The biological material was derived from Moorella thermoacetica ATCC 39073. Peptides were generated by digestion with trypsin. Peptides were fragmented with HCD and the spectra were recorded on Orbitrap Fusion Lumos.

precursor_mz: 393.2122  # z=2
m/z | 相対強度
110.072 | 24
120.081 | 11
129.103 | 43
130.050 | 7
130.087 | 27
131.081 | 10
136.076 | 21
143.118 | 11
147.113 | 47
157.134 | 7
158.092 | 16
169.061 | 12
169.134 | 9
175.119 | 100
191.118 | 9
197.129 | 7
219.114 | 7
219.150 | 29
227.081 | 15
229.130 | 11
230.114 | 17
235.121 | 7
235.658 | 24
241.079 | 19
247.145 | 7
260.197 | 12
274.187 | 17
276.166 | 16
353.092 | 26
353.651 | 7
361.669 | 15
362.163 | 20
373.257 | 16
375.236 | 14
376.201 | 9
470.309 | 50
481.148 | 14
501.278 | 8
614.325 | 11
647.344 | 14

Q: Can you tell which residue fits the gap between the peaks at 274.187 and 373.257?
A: Gap 99.070: valine (V), residue mass 99.068.

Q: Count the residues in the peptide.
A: Residue count: 7.

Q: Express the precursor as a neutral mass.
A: 784.410 Da, i.e. (m/z − 1.00728) × 2.

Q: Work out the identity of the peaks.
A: 175.119 is y1+, 274.187 is y2+, 373.257 is y3+, 470.309 is y4+, 235.658 is y4++, 158.092 is y1-NH3+, 169.061 is b2-H2O+

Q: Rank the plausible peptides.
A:
1. EGEPVVR (prob. 98%)

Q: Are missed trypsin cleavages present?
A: Zero missed sites.

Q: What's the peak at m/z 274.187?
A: The peak at m/z 274.187 is the ion y2+, which here means the last 2 residues (VR), charge 1+.

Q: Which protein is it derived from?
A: RND related barrel-sandwich hybrid domain-containing protein (Moth_0857, Q2RK65), residues 171 to 177; number of other genes with the same peptide: 2.